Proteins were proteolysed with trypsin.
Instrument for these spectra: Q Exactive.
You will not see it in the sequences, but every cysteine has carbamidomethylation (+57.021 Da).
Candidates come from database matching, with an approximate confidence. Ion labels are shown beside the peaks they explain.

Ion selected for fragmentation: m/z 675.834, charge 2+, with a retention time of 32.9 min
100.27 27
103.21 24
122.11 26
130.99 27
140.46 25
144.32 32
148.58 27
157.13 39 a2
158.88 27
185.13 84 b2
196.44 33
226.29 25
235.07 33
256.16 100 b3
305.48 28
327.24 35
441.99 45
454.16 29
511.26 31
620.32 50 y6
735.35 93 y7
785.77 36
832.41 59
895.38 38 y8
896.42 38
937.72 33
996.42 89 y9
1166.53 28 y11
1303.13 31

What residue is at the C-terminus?
Lysine (K).

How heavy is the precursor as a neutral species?
1349.653 Da; that is (m/z − 1.00728) times 2.

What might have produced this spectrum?
#1 LAAVTCN(+0.98)GVDTTK, 0.99

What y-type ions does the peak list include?
y6, y7, y8, y9 and y11.

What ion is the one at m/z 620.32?
It is y6 at m/z 620.32: the last 6 residues (GVDTTK), charge 1+.

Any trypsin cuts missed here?
Zero missed sites.